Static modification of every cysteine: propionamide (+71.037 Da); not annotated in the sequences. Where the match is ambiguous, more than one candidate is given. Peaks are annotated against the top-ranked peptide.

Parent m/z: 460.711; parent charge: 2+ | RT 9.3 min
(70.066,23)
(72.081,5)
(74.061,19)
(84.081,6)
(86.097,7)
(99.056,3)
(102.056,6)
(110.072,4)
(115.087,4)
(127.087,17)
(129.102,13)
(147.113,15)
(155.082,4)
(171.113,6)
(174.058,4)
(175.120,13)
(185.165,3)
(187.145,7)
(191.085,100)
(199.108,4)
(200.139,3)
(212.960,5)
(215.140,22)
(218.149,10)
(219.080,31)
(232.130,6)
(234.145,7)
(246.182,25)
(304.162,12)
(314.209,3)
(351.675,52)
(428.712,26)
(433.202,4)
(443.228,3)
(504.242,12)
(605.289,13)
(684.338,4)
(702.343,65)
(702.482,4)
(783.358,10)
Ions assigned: 70.066 is immonium P; 74.061 is immonium T; 102.056 is immonium E; 155.082 is b2-CH4SO; 171.113 is int PT-CO; 175.120 is y1; 191.085 is a2; 199.108 is int PT; 219.080 is b2; 304.162 is y2; 351.675 is y6++; 428.712 is prec-CH4SO++; 433.202 is y3; 504.242 is y4; 605.289 is y5; 684.338 is y6-H2O; 702.343 is y6
Putative peptide: M(ox)APTAEER (high, 99%)
Mods: oxidation on M1
Backbone bonds with an ion: 6 of 7
Observed mass: 919.407 Da

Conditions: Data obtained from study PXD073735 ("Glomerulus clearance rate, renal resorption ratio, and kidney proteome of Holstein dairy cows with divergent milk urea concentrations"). Species: Bos taurus. Sample details: strain: German Holstein; material: kidney cortex and medulla; medium: total mixed ration, 15% crude protein. Protease used: trypsin. Note that the instrument was Q Exactive HF.